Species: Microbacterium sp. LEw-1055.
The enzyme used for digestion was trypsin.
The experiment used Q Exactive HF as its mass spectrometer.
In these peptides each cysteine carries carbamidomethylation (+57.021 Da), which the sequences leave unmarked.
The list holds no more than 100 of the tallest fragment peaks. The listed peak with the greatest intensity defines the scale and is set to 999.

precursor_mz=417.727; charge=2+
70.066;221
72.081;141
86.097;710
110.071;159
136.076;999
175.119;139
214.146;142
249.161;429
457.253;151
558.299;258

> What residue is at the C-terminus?
R (arginine).

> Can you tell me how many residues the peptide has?
7 residues long.

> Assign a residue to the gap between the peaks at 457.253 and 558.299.
Gap: 101.046 | Match: threonine (T) | Residue mass: 101.048

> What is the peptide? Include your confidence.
{"YITPNAR": "near certain"}

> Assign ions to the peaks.
70.066 -> Imm-P | 86.097 -> Imm-L/I | 136.076 -> Imm-Y | 175.119 -> y1 | 249.161 -> a2 | 457.253 -> y4 | 558.299 -> y5

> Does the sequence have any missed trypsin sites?
Count: 0.

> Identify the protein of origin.
ATP-dependent Clp protease proteolytic subunit (clpP_1, A0A4Y3QQ16, Microbacterium testaceum), residues 103 to 109; number of other genes with the same peptide: 2.